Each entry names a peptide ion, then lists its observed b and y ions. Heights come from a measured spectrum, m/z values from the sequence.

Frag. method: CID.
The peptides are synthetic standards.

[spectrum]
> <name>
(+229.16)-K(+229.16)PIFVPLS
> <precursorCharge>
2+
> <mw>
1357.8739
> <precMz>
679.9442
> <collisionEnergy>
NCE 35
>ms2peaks
316.187=14 [y3] 415.255=2 [y4] 472.820=34 [b4++] 522.354=100 [b5++] 570.881=9 [b6++] 587.428=11 [b1] 627.423=43 [b7++] 772.460=3 [y7]
797.565=3 [b3] 944.633=10 [b4] 1043.702=58 [b5]

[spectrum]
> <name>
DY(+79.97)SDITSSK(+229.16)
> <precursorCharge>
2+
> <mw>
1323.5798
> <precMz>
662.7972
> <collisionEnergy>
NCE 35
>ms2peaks
359.064=12 [b2] 376.276=26 [y1] 446.096=7 [b3] 463.308=36 [y2] 550.340=60 [y3] 561.123=31 [b4] 605.284=3 [y8++] 651.387=100 [y4]
674.207=35 [b5] 764.472=13 [y5] 775.255=25 [b6] 862.287=11 [b7] 879.498=7 [y6] 949.319=7 [b8] 966.531=12 [y7]

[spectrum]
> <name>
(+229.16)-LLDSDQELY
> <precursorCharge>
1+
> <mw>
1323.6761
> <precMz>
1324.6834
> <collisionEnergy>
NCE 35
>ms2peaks
456.338=5 [b2] 571.365=38 [b3] 658.397=4 [b4] 773.424=66 [b5] 901.483=23 [b6] 982.436=1 [y8] 1030.525=93 [b7] 1143.609=100 [b8]

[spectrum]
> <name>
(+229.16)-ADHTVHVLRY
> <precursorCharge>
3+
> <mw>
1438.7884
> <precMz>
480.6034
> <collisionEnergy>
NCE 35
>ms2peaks
182.081=8 [y1] 277.150=13 [b3++] 301.207=1 [b1] 327.674=46 [b4++] 338.182=5 [y2] 344.200=100 [y5++] 377.208=15 [b5++] 393.735=25 [y6++]
416.234=96 [b2] 444.259=17 [y7++] 445.738=54 [b6++] 451.266=44 [y3] 495.272=12 [b7++] 512.788=94 [y8++] 550.335=54 [y4] 551.814=20 [b8++]
553.293=22 [b3] 570.301=3 [y9++] 629.865=25 [b9++] 654.341=14 [b4] 687.394=96 [y5] 753.409=39 [b5] 786.462=17 [y6] 887.510=2 [y7]

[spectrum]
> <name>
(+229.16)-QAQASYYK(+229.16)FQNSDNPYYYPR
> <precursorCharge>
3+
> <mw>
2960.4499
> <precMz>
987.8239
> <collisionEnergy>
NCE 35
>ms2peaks
358.229=22 [b1] 429.266=11 [b2] 435.235=9 [y3] 544.246=3 [y8++] 557.324=28 [b3] 598.298=6 [y4] 628.362=19 [b4] 699.893=53 [b8++]
715.394=14 [b5] 761.362=8 [y5] 773.427=31 [b9++] 782.347=5 [y12++] 837.456=42 [b10++] 858.414=41 [y6] 878.457=16 [b6] 894.478=42 [b11++]
937.994=19 [b12++] 960.976=25 [y13++] 972.457=100 [y7] 995.507=42 [b13++] 1041.520=12 [b7] 1042.507=19 [y14++] 1052.529=66 [b14++] 1087.484=6 [y8]
1101.055=8 [b15++] 1124.039=11 [y15++] 1167.555=22 [y16++] 1174.516=19 [y9] 1182.587=19 [b16++] 1203.074=22 [y17++] 1264.118=28 [b17++] 1288.559=14 [y10]
1345.650=20 [b18++] 1394.176=9 [b19++] 1398.778=3 [b8] 1416.618=9 [y11] 1545.847=3 [b9] 1563.686=11 [y12]

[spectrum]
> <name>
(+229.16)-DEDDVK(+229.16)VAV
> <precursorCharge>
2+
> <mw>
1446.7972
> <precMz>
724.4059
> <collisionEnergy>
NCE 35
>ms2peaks
345.197=13 [b1] 474.240=8 [b2] 580.814=61 [b6++] 589.267=57 [b3] 630.348=100 [b7++] 645.450=18 [y4] 665.866=99 [b8++] 704.294=85 [b4]
744.518=59 [y5] 803.362=11 [b5] 859.545=40 [y6] 974.572=11 [y7] 1103.615=16 [y8]

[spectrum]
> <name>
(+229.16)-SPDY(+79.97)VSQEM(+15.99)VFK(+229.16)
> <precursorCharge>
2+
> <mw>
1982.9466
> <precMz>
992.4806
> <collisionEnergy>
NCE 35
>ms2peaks
317.202=31 [b1] 376.276=57 [y1] 414.255=7 [b2] 513.778=1 [y6++] 523.344=69 [y2] 529.282=100 [b3] 622.413=29 [y3] 769.448=40 [y4]
772.312=22 [b4] 785.857=3 [y10++] 834.383=29 [y11++] 871.380=59 [b5] 898.491=23 [y5] 958.412=12 [b6] 1026.549=12 [y6] 1086.471=26 [b7]
1113.581=44 [y7] 1212.650=17 [y8] 1215.513=46 [b8] 1362.549=10 [b9] 1455.679=67 [y9] 1461.617=24 [b10] 1570.706=9 [y10] 1608.685=29 [b11]
1667.759=65 [y11]

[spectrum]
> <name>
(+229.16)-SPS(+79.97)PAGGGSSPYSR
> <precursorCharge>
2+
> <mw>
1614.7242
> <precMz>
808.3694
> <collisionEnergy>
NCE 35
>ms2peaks
262.151=1 [y2] 317.202=22 [b1] 377.180=2 [y7++] 414.255=5 [b2] 425.214=2 [y3] 469.720=1 [y10++] 522.267=9 [y4] 581.253=6 [b3]
601.746=7 [y12++] 609.299=6 [y5] 650.272=8 [y13++] 678.306=2 [b4] 696.331=6 [y6] 749.343=16 [b5] 753.353=9 [y7] 863.386=3 [b7]
867.396=13 [y9] 920.408=3 [b8] 938.433=2 [y10] 1007.440=1 [b9] 1035.485=100 [y11] 1094.472=1 [b10] 1202.484=13 [y12] 1299.536=17 [y13]
1354.588=1 [b12] 1441.620=7 [b13]

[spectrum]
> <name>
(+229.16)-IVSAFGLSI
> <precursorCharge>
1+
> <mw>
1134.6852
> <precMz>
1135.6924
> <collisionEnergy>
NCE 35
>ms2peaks
343.254=9 [b1] 442.323=15 [b2] 529.355=25 [b3] 536.308=1 [y5] 600.392=35 [b4] 747.460=51 [b5] 793.445=13 [y8] 804.482=56 [b6]
917.566=100 [b7] 1004.598=68 [b8]

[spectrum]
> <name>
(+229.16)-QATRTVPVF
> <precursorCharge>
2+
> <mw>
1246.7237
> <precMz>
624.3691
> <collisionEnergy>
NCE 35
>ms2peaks
265.155=3 [y2] 343.711=11 [b4++] 358.229=17 [b1] 362.207=22 [y3] 394.235=17 [b5++] 443.769=37 [b6++] 461.276=5 [y4] 492.295=26 [b7++]
530.314=5 [b3] 541.830=100 [b8++] 562.324=1 [y5] 686.415=3 [b4] 718.425=2 [y6] 787.462=4 [b5] 819.472=7 [y7] 886.531=37 [b6]
890.509=22 [y8] 1082.652=4 [b8]

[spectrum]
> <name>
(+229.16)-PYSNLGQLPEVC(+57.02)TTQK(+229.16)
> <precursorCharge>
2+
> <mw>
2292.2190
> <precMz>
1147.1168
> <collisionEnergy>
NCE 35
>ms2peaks
376.276=10 [y1] 490.286=8 [b2] 504.334=6 [y2] 577.318=7 [b3] 596.316=1 [y8++] 605.382=6 [y3] 691.361=26 [b4] 706.430=7 [y4]
804.445=22 [b5] 861.467=15 [b6] 866.460=21 [y5] 902.477=2 [y14++] 965.529=18 [y6] 989.525=60 [b7] 1094.571=11 [y7] 1102.609=82 [b8]
1191.624=100 [y8] 1304.708=23 [y9] 1328.705=10 [b10] 1427.773=10 [b11] 1432.767=5 [y10] 1489.788=24 [y11] 1587.804=3 [b12] 1602.872=4 [y12]
1688.852=1 [b13] 1716.915=2 [y13] 1789.899=2 [b14] 1803.947=4 [y14] 1917.958=3 [b15]